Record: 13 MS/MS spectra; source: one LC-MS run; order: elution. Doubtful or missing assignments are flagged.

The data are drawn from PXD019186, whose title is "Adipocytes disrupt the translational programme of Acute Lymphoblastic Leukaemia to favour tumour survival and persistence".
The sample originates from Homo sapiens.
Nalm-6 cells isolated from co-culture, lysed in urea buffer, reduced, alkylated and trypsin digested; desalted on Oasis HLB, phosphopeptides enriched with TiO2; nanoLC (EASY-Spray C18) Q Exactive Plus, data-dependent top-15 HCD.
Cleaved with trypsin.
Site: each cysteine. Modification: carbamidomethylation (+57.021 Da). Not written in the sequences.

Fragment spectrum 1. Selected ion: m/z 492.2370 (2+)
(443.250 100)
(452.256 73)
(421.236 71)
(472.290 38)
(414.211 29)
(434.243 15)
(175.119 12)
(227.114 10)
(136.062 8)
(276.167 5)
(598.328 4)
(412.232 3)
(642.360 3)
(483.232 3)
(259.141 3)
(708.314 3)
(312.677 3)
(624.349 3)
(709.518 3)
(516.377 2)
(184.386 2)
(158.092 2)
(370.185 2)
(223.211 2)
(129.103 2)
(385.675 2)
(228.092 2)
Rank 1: SRTS[Phospho]PVTR, probability 90%
Formula: C36H67N14O16P | Mass error: -0.3 ppm
Peak labels: precursor-98(2+) (443.25) | y4 (472.29) | b4-98 (414.21) | y1 (175.12) | b2-17 (227.11) | y2 (276.17) | y6-98 (642.36) | precursor-18(2+) (483.23) | y2-17 (259.14) | b6 (708.31) | y1-17 (158.09)

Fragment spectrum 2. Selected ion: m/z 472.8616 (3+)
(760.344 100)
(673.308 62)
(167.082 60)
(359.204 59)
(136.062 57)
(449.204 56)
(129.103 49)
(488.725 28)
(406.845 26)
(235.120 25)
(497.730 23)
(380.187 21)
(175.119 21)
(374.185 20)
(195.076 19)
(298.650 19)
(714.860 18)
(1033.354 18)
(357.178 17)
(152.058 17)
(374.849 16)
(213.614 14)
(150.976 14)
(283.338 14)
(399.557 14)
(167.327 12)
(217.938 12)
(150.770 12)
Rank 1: SS[Phospho]PAPHSGPCPSR, probability 80% / S[Phospho]SPAPHSGPCPSR, probability 15%
Too few site-determining ions to place the modification firmly.
Peak labels for the first candidate: y7 (760.34) | y6 (673.31) | y3 (359.20) | y8(2+) (449.20) | y9-18(2+) (488.73) | internal PH (235.12) | y9(2+) (497.73) | y1 (175.12)

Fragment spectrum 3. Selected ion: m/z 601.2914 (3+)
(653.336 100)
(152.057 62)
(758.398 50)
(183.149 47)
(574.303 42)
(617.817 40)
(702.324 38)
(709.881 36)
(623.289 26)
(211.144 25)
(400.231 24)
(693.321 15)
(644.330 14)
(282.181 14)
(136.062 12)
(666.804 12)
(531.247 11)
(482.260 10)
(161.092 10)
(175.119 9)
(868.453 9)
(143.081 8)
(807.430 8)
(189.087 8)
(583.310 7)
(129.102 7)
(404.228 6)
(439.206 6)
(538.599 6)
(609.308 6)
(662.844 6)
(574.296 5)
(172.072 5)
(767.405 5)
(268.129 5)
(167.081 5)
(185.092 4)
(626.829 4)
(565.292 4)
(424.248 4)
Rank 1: STPLASPSPSPGRS[Phospho]PQR, probability 85% / STPLASPSPS[Phospho]PGRSPQR, probability 15%
Too few site-determining ions to place the modification firmly.
Formula: C72H121N24O28P | Mass error: +0.2 ppm
Peak labels for the first candidate: y13-98(2+) (653.34) | y15-98(2+) (758.40) | internal PL-28 (183.15) | y11-98(2+) (574.30) | y12-98(2+) (617.82) | y13(2+) (702.32) | y14-98(2+) (709.88) | y11(2+) (623.29) | internal PL (211.14) | y3 (400.23) | internal PLA (282.18) | y12(2+) (666.80) | y9(2+) (531.25) | y9-98(2+) (482.26) | a2 (161.09) | y1 (175.12) | b2 (189.09) | y7(2+) (439.21) | y15(3+) (538.60) | b3-18 (268.13) | internal SP-18 (167.08) | internal SP (185.09)

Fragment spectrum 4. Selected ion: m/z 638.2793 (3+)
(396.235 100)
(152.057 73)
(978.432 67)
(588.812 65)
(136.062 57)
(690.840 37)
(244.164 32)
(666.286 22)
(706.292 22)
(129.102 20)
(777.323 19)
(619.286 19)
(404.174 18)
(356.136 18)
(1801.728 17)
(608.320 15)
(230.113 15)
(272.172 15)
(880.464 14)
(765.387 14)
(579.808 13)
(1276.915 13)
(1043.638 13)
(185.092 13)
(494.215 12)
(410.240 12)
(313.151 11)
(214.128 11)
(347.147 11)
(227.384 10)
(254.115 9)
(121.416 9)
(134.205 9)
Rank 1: RGS[Phospho]LPDTQPSQGPST[Phospho]PK, probability 45% / RGS[Phospho]LPDTQPSQGPS[Phospho]TPK, probability 40%
Too few site-determining ions to place the modification firmly.
Peak labels for the first candidate: b4-98 (396.24) | y9 (978.43) | y2 (244.16) | y6 (666.29) | b6 (706.29) | y1-18 (129.10) | y7-17 (777.32) | b7(2+) (404.17) | b6-98 (608.32) | internal TQ (230.11) | y9-98 (880.46) | internal PS (185.09) | b4 (494.22) | internal QPS (313.15) | b2 (214.13)

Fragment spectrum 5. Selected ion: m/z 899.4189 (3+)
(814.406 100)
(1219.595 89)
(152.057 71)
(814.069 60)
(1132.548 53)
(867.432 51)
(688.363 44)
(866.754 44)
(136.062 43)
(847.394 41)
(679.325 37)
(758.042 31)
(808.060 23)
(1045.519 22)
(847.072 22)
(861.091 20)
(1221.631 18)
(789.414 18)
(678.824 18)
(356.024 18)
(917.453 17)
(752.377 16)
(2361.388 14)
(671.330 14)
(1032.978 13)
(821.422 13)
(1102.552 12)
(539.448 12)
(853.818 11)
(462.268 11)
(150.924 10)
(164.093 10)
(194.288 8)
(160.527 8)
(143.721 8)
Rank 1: SAPAS[Phospho]PNHAGVLSAHSSGAQTPESLSR, probability 55% / S[Phospho]APASPNHAGVLSAHSSGAQTPESLSR, probability 25% / SAPASPNHAGVLS[Phospho]AHSSGAQTPESLSR, probability 10%
Too few site-determining ions to place the modification firmly.
Peak labels for the first candidate: y16(2+) (814.41) | y12 (1219.60) | y11 (1132.55) | y6 (688.36) | precursor-98(3+) (866.75) | y10 (1045.52) | y7 (789.41) | y13(2+) (678.82) | y8 (917.45) | y6-17 (671.33) | y4 (462.27)

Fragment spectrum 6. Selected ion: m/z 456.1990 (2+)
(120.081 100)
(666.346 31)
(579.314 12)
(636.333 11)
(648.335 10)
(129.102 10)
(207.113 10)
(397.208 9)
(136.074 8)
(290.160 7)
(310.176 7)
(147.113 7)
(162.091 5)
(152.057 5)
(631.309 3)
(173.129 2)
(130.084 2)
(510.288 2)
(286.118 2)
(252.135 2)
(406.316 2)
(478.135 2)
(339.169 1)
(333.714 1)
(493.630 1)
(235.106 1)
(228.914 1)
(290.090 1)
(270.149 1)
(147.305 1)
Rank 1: FSS[Phospho]LSYK, probability 99%
Formula: C39H59N8O15P | Mass error: -0.3 ppm
Peak labels: imm. F (120.08) | y6-98 (666.35) | y5-98 (579.31) | y1-18 (129.10) | a2 (207.11) | y3 (397.21) | imm. Y (136.07) | y5-98(2+) (290.16) | y2 (310.18) | y1 (147.11) | y1-17 (130.08) | y4 (510.29) | b2 (235.11)

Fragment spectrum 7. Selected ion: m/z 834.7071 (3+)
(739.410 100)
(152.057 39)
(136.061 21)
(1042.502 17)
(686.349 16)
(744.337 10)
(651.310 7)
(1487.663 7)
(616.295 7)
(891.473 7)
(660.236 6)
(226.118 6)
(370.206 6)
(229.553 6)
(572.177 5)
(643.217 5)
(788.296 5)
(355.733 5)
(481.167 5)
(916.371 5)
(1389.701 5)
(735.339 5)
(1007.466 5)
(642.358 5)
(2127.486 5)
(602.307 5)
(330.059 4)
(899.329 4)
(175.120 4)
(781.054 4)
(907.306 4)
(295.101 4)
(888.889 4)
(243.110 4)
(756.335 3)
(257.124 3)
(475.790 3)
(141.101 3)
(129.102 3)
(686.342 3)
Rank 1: QENCGAQQVPAGPGTST[Phospho]PPSSPVR, probability 60% / QENCGAQQVPAGPGTS[Phospho]TPPSSPVR, probability 25%
Too few site-determining ions to place the modification firmly.
Peak labels for the first candidate: y7 (739.41) | y15(2+) (744.34) | y13-18(2+) (651.31) | y15 (1487.66) | b6 (660.24) | internal PAG (226.12) | y7(2+) (370.21) | b5-17 (572.18) | b6-17 (643.22) | b7 (788.30) | b8 (916.37) | y15-98 (1389.70) | y15-18(2+) (735.34) | y9 (1007.47) | y6 (642.36) | b8-17 (899.33) | y1 (175.12) | internal QQ (257.12)

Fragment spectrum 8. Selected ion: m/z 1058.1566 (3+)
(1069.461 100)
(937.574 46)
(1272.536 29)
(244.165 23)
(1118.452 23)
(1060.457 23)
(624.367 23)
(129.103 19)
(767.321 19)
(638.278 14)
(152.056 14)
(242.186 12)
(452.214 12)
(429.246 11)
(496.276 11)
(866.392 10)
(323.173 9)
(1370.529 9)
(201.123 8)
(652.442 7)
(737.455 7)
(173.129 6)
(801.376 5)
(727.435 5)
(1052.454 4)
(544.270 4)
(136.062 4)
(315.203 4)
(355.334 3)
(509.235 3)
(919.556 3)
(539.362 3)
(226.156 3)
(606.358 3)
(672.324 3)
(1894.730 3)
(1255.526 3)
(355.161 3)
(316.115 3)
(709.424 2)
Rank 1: SILKPSTPIPPQEGEEVGES[Phospho]SEEQDNAPK, probability 55% / SILKPSTPIPPQEGEEVGESS[Phospho]EEQDNAPK, probability 35%
Too few site-determining ions to place the modification firmly.
Peak labels for the first candidate: y20-98(2+) (1069.46) | b9 (937.57) | y12-98 (1272.54) | y2 (244.17) | y20(2+) (1118.45) | y1-18 (129.10) | internal PPQEGE (638.28) | internal LK (242.19) | internal PPQE (452.21) | y4 (429.25) | internal PSTPI (496.28) | internal PPQ (323.17) | y12 (1370.53) | b2 (201.12) | a2 (173.13) | y7 (801.38) | b7 (727.44) | y5 (544.27) | y3 (315.20) | y9(2+) (509.24) | b9-18 (919.56) | b5 (539.36) | y2-18 (226.16) | y6 (672.32) | internal PQE (355.16) | internal EGE (316.12) | b7-18 (709.42)

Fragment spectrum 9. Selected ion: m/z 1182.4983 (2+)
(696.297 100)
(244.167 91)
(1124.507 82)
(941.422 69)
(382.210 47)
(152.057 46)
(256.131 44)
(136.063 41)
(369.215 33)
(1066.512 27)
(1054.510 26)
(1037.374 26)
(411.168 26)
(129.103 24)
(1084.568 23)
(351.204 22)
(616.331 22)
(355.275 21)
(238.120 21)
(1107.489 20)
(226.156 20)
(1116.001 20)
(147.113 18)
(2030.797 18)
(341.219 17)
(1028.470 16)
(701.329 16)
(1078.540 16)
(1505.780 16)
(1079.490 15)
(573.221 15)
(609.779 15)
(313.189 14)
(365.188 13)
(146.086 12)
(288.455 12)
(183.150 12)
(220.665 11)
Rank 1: LPASPSGSEDLSSVSSS[Phospho]PTSS[Phospho]PK, probability 50% / LPASPSGSEDLSSVS[Phospho]SSPTSS[Phospho]PK, probability 20% / LPASPSGSEDLSS[Phospho]VSSSPTSS[Phospho]PK, probability 10% / LPASPSGSEDLSSVSS[Phospho]SPTSS[Phospho]PK, probability 5%
Too few site-determining ions to place the modification firmly.
Peak labels for the first candidate: y6 (696.30) | y2 (244.17) | b10 (941.42) | internal PAS (256.13) | b4 (369.22) | b11 (1054.51) | y9 (1037.37) | y3 (411.17) | y1-18 (129.10) | b4-18 (351.20) | internal PAS-18 (238.12) | y2-18 (226.16) | y1 (147.11) | a4 (341.22) | internal PSGSED (573.22) | y3-98 (313.19) | a2 (183.15)

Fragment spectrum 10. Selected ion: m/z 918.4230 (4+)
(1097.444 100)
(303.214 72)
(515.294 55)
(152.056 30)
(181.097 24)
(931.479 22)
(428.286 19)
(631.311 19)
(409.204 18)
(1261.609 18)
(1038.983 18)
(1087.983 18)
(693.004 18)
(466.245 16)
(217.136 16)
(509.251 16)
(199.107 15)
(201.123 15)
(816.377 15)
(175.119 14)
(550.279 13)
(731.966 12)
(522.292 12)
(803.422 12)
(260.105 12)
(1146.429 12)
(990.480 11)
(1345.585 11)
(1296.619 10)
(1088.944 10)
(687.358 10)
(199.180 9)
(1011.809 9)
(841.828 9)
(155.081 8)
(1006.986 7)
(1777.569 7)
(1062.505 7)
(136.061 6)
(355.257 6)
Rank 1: DLPTIPGVTSPSSDEPPM[Oxidation]EASQSHLRNS[Phospho]PEDKR, probability 35% / DLPTIPGVTSPSSDEPPM[Oxidation]EASQS[Phospho]HLRNSPEDKR, probability 15% / DLPTIPGVTSPSSDEPPM[Oxidation]EAS[Phospho]QSHLRNSPEDKR, probability 10%
Too few site-determining ions to place the modification firmly.
Peak labels for the first candidate: y2 (303.21) | b4-18 (409.20) | y18-98(2+) (1038.98) | y18(2+) (1087.98) | a2 (201.12) | y1 (175.12) | b5-18 (522.29) | y17-98(2+) (990.48) | y23(2+) (1345.59)

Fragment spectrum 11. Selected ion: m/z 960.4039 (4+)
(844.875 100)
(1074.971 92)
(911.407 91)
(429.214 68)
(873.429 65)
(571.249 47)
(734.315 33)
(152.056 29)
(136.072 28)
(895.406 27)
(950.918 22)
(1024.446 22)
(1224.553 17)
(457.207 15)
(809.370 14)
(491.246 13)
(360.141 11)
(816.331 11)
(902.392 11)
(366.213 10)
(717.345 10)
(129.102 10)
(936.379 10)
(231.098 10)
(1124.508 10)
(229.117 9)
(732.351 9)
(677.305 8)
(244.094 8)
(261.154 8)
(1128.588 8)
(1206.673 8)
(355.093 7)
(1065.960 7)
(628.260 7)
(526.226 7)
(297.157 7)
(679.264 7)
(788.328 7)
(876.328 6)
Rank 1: [Gln->pyro-Glu]-QIS[Phospho]YNYSDLDQSNVTEETPEGEEHHPVADTENK, probability 85%
Formula: C158H233N42O68P | Mass error: +1.6 ppm
Peak labels: y15(2+) (844.88) | y19(2+) (1074.97) | y8 (873.43) | b5-98 (571.25) | b6-98 (734.32) | y16(2+) (895.41) | y17-18(2+) (950.92) | y18(2+) (1024.45) | b4-98 (457.21) | y4 (491.25) | internal TEE (360.14) | y1-18 (129.10) | b8-98 (936.38) | internal TE (231.10) | y20(2+) (1124.51) | internal DL (229.12) | y6 (677.31) | internal DQ (244.09) | y2 (261.15) | y19-18(2+) (1065.96) | internal PEGEEH (679.26)

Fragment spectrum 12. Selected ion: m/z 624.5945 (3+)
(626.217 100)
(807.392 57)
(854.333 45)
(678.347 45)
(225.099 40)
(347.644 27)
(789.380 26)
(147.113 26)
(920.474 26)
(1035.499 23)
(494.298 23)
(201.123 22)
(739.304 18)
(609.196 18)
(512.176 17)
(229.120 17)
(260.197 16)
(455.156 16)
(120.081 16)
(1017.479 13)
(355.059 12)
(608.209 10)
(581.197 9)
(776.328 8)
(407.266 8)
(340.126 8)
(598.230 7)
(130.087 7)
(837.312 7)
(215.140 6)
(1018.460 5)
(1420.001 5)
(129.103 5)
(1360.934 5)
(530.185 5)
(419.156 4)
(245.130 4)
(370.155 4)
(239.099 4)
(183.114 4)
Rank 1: SHDDGNIDLES[Phospho]DSFLK, probability 95%
Formula: C75H115N20O34P | Mass error: -0.3 ppm
Peak labels: b6 (626.22) | y7-98 (807.39) | b8 (854.33) | y6-98 (678.35) | b2 (225.10) | y1 (147.11) | y8-98 (920.47) | y9-98 (1035.50) | y4 (494.30) | internal ID-28 (201.12) | b7 (739.30) | b6-17 (609.20) | b5 (512.18) | internal ID (229.12) | y2 (260.20) | b4 (455.16) | imm. F (120.08) | b6-18 (608.21) | y6 (776.33) | y3 (407.27) | b3 (340.13) | y1-17 (130.09) | b8-17 (837.31) | y8 (1018.46) | y1-18 (129.10) | b8-17(2+) (419.16) | b7(2+) (370.16)

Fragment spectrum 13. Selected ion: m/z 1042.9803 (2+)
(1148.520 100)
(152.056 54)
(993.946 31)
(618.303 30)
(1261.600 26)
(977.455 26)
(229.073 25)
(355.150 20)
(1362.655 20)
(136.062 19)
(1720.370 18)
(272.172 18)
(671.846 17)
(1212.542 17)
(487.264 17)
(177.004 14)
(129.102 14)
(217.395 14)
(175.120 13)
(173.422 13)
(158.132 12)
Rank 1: LLS[Phospho]NSQTLGNDMLMNTPR, probability 45% / LLSNS[Phospho]QTLGNDMLMNTPR, probability 40%
Too few site-determining ions to place the modification firmly.
Peak labels for the first candidate: y10 (1148.52) | y5 (618.30) | y11 (1261.60) | y8 (977.46) | y12 (1362.66) | y2 (272.17) | y4 (487.26) | y1 (175.12)